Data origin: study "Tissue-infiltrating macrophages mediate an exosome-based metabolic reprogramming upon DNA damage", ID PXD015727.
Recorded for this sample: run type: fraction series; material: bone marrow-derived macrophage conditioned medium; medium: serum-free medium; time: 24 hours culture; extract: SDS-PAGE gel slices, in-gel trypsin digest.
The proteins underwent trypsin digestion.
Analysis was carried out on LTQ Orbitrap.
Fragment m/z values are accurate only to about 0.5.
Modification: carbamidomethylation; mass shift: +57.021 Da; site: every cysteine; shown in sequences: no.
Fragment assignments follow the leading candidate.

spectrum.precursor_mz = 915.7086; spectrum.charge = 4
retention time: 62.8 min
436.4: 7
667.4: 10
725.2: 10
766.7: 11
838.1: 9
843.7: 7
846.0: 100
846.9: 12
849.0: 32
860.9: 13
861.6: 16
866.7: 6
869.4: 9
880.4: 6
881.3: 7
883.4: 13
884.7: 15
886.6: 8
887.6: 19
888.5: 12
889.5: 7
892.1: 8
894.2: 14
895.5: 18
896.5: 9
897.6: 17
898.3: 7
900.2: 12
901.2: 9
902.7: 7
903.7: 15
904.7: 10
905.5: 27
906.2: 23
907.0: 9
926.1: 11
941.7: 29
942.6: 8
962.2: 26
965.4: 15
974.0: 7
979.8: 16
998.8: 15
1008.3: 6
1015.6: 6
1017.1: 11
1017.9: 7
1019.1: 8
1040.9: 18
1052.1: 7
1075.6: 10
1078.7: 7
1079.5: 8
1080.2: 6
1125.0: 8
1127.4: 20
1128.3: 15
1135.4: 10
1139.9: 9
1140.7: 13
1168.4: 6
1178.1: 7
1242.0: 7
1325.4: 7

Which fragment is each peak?
436.4  y3
667.4  y5
849.0  y14++
905.5  y15++
962.2  y16++
1075.6  y18++
1139.9  y19++
1168.4  y20++
941.7  y25+++
1017.1  y27+++
895.5  b9
1079.5  b11
869.4  b17++
926.1  b18++
896.5  b9 iso1

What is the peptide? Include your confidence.
(+42.01)-AQADIALIGLAVM(+15.99)GQNLILNM(+15.99)NDHGFVVCAFNR
Reliability: 99%
Alternative assignments: nothing close

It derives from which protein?
6-phosphogluconate dehydrogenase, decarboxylating (Pgd, Q9DCD0), residues 2 to 34.